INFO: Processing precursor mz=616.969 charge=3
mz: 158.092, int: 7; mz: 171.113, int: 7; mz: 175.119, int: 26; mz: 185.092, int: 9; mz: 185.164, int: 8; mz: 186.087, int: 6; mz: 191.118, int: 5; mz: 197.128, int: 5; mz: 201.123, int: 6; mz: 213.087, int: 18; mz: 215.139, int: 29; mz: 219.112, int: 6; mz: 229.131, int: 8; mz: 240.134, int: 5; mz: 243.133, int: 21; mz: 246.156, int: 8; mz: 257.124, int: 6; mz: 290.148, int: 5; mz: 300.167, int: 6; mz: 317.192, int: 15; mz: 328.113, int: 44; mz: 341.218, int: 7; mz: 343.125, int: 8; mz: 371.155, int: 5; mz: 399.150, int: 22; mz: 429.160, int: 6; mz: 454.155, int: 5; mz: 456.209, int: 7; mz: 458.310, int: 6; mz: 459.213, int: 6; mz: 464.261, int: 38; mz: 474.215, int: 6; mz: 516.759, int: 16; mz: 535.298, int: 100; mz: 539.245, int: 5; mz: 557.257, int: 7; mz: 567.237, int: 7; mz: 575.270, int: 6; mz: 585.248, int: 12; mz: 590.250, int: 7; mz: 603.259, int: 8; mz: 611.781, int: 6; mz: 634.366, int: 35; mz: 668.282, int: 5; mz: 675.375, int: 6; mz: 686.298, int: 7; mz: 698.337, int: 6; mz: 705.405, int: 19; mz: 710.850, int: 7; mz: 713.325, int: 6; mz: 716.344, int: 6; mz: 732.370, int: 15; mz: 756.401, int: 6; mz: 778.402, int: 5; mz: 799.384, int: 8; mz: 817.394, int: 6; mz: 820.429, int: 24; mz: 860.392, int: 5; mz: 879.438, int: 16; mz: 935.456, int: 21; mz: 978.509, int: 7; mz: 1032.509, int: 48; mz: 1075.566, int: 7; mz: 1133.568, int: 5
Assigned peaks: y1-NH3 = 158.092, internal-AV = 171.113, y1 = 175.119, internal-PD-CO = 185.092, internal-AF-CO = 191.118, internal-SI = 201.123, internal-PD = 213.087, a2 = 215.139, internal-AF = 219.112, y2-NH3 = 229.131, b2 = 243.133, y2 = 246.156, internal-AFA = 290.148, y3-NH3 = 300.167, y3 = 317.192, internal-PDD = 328.113, internal-PDDA = 399.150, internal-TPDD = 429.160, y4 = 464.261, y10++ = 516.759, y5 = 535.298, a6 = 575.270, b6-H2O = 585.248, b6 = 603.259, y6 = 634.366, b7-H2O = 698.337, y7 = 705.405, b7 = 716.344, b8-H2O = 799.384, b8 = 817.394, y8 = 820.429, y9 = 935.456, y10 = 1032.509
Candidates, best first:
1. IETDGSITPDDAVAFAAR - 99%
Mods: none
Formula: C79H125N21O30
Cleavages seen: 13 of 17
Protein match: DNA-directed RNA polymerase subunit alpha (rpoA, Q5LW32)
Taxon: Ruegeria pomeroyi
Order not fixed by the main ion series: I1-E2, T3-S6

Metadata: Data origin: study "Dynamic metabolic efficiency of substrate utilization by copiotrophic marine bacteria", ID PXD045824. The study's record names Alteromonas macleodii and Ruegeria pomeroyi DSS-3. The protease here was trypsin. Tandem mass spectra were obtained on Orbitrap Fusion.